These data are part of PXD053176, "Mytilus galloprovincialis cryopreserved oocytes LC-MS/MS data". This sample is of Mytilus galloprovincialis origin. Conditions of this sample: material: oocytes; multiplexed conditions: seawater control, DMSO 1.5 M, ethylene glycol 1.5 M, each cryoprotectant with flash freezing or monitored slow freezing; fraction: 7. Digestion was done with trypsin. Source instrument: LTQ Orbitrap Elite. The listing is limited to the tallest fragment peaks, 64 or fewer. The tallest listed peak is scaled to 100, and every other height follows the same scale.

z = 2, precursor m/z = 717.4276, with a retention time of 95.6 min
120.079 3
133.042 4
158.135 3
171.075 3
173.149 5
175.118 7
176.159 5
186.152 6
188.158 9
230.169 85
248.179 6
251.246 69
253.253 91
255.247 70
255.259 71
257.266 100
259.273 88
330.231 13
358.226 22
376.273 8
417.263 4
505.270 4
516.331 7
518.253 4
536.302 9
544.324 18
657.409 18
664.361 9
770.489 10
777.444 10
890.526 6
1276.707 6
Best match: [+229.1629]-QSVLLQC[+57.0215]K[+229.1629]
Assignment confidence: confident
Runners-up: none found
Modifications: a TMT 6/10/11-plex tag on the N-terminus, carbamidomethylation on C7 and a TMT 6/10/11-plex tag on K8
Theoretical neutral mass: 1432.8478 Da
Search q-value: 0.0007
Species: Mytilus galloprovincialis
Order taken from the database: S2-V3
Ion assignments:
cleaved tag	230.17
b1	358.23
b4	657.41
b3	544.32
a1	330.23
y4	777.44
b5	770.49
y2	536.30
y3	664.36
y1	376.27
a3	516.33
y5	890.53
a2	417.26
C(cam) immonium	133.04